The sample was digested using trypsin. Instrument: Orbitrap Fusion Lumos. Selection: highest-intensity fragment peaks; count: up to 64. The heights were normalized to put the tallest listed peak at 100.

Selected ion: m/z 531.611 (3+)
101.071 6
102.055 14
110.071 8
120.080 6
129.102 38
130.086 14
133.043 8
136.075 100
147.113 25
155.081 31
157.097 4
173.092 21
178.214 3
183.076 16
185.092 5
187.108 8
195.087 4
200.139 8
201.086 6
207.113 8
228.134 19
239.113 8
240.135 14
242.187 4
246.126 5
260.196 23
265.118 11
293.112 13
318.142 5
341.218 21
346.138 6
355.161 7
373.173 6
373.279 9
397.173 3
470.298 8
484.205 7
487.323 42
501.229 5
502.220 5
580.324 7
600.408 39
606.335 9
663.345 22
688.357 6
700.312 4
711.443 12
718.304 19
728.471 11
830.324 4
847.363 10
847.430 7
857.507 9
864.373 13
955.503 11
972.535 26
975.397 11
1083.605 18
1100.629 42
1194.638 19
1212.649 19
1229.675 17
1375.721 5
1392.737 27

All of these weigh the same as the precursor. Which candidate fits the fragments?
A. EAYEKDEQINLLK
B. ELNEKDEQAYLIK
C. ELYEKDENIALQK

A - EAYEKDEQINLLK. The b and y ions that match come to 12 for A, 3 for B and 2 for C.

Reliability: 0.99
Fragment annotation: 136.075 Imm-Y; 1100.629 y(9); 487.323 y(4); 600.408 y(5); 129.102 y(1)-H2O; 1392.737 y(11); 972.535 y(8); 147.113 y(1); 260.196 y(2); 341.218 internal INL; 173.092 a(2); 1212.649 y(10)-NH3; 228.134 internal IN; 718.304 b(6)-H2O; 1083.605 y(9)-NH3; 1229.675 y(10); 183.076 b(2)-H2O; 130.086 y(1)-NH3; 102.055 a(1); 293.112 internal YE; 711.443 y(6)-NH3; 955.503 y(8)-NH3; 265.118 internal YE-CO; 728.471 y(6); 975.397 b(8)-H2O; 373.279 y(3); 857.507 y(7); 606.335 y(10)-H2O++; 200.139 internal IN-CO; 470.298 y(4)-NH3; 355.161 internal EKD-H2O; 346.138 b(3)-H2O; 101.071 Imm-Q; 373.173 internal EKD; 201.086 b(2); 688.357 y(11)-NH3++; 501.229 internal KDEQ; 242.187 y(2)-H2O